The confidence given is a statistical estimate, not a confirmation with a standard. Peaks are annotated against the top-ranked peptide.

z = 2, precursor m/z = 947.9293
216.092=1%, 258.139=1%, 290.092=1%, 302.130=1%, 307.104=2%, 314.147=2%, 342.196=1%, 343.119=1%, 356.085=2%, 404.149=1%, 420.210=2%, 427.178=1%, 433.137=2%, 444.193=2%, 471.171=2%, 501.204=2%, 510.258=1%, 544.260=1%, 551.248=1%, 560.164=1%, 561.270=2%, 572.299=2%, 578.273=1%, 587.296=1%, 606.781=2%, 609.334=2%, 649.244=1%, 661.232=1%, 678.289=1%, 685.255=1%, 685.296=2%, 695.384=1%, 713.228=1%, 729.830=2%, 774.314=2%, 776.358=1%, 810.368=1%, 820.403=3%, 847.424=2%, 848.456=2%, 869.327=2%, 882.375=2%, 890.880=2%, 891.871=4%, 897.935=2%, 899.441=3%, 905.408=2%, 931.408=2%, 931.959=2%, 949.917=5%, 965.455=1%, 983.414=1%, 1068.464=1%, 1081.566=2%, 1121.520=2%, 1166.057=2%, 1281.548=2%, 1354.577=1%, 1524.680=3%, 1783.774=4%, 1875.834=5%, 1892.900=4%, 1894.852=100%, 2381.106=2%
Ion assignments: y8 820.403; y11 2+ 561.270; y4 420.210; y12 1281.548; b7 774.314; y11 1121.520; y17-H2O 2+ 882.375; y6 578.273; y2-H2O 258.139
Candidate sequences:
  LPMGSQC[+57.0215]SVDLESASGEK (highly likely, 90%)
Mods: carbamidomethylation on C7
Chemical formula: C76H127N21O31S2
Calculated monoisotopic mass: 1893.8448 Da
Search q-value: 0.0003
Source protein: Tenascin (Tnc, Q80YX1)
Protein positions: 58-75
Taxon: Mus musculus
Observed mass: 1893.844 Da
Order not shown by the fragments: L1-Q6, S8-D10, L11-E12, S13-A14, S15-K18

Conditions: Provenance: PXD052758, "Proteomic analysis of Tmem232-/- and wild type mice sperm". Material from Mus musculus was analysed. The protease here was trypsin. The mass spectrometer was timsTOF Pro. The peak lists were processed by MaxQuant, which moves fragments of known charge to their 1+ m/z.